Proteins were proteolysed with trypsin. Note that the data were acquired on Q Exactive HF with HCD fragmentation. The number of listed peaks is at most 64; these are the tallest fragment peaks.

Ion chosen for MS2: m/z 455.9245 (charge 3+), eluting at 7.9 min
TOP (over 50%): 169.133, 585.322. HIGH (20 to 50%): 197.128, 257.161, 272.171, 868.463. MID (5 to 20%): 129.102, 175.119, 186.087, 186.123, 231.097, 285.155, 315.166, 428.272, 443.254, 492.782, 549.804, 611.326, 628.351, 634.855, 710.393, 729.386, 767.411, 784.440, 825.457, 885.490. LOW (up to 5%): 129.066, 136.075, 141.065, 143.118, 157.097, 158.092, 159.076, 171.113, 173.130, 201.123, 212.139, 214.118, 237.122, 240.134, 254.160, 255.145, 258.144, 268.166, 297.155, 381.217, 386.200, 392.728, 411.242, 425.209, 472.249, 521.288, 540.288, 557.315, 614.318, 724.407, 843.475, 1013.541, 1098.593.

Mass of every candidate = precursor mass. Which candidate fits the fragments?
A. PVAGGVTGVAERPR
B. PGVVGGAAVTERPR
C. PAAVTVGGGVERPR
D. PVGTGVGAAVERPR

The answer is A.

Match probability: 99%
Annotated peaks:
175.119 → y1
272.171 → y2
428.272 → y3
557.315 → y4
628.351 → y5
784.440 → y7
392.728 → y7^2
885.490 → y8
492.782 → y9^2
521.288 → y10^2
1098.593 → y11
549.804 → y11^2
585.322 → y12^2
634.855 → y13^2
197.128 → b2
268.166 → b3
158.092 → y1-NH3
254.160 → y2-H2O
255.145 → y2-NH3
411.242 → y3-NH3
540.288 → y4-NH3
611.326 → y5-NH3
710.393 → y6-NH3
767.411 → y7-NH3
868.463 → y8-NH3
169.133 → a2
129.066 → internal AG
129.102 → internal GV-CO
141.065 → internal TG-H2O
143.118 → internal VA-CO
157.097 → internal GV
159.076 → internal TG
171.113 → internal VA
173.130 → internal VT-CO
186.087 → internal AGG
201.123 → internal VT
214.118 → internal GGV
240.134 → internal GVT-H2O
258.144 → internal GVT
285.155 → internal VAGG
315.166 → internal GGVT